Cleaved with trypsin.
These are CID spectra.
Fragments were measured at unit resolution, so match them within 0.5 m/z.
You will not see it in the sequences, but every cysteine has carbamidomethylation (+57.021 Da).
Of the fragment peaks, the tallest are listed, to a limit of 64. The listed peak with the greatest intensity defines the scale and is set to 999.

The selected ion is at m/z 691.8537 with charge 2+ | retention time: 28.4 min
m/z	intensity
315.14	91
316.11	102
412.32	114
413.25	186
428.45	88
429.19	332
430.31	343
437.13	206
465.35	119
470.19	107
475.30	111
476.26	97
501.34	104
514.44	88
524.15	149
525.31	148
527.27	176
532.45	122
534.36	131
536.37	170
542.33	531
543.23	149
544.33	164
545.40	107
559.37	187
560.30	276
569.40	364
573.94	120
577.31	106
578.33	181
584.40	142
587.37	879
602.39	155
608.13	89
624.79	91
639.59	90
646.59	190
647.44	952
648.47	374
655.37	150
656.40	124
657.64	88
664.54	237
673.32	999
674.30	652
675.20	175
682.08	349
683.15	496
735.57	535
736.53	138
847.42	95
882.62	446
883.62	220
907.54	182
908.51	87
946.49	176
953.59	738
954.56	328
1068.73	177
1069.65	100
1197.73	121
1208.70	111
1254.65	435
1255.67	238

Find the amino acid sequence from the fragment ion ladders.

The precursor at m/z 691.8537, charge 2+, has a neutral mass of 1381.693 Da.

With water plus a proton (19.018) as the starting point, the y ladder from the C-terminus reads:
y 536.37: +517.35 = a gap (residues unknown)
y 664.54: +128.17 = K/Q
y 735.57: +71.03 = A
y 882.62: +147.05 = F
y 953.59: +70.97 = A
y 1068.73: +115.14 = D
y 1197.73: +129.00 = E
y 1254.65: +56.92 = G
Gap between the last y ion and the whole peptide (MH+): 128.05 = K/Q

The b series goes from the N-terminus, and its starting value is a proton (1.007):
b 315.14: +314.13 = a gap (could be K/Q + W, in either order)
b 430.31: +115.17 = D
b 501.34: +71.03 = A
b 847.42: +346.08 = a gap (could be C(+57.02) + W, in either order)
b 946.49: +99.07 = V
b 1208.70: +262.21 = a gap (could be D + F, or D + M(+15.99), or M + M, or V + Y, in either order)
Delta mass, final b ion to full peptide (MH+ minus water): 155.99 = R

These singly charged ions give only part of the sequence: (K/Q)GEDAFA(K/Q)V{262.21}R.

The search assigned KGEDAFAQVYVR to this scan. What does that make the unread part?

YV weighs 262.132, for the gap of 262.21.
Total: 1381.699 Da calculated, 1381.693 Da from the precursor.

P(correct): 0.99
Fragment matches:
b3: 315.14
b4-H2O: 412.32
b4-NH3: 413.25
b4: 430.31
b5: 501.34
y4: 536.37
y5-NH3: 647.44
y5: 664.54
precursor-H2O 2+: 683.15
y6: 735.57
y6 isotope: 736.53
b8: 847.42
y7: 882.62
y7 isotope: 883.62
b9: 946.49
y8: 953.59
y8 isotope: 954.56
y9: 1068.73
y9 isotope: 1069.65
y10: 1197.73
b11: 1208.70
y11: 1254.65
y11 isotope: 1255.67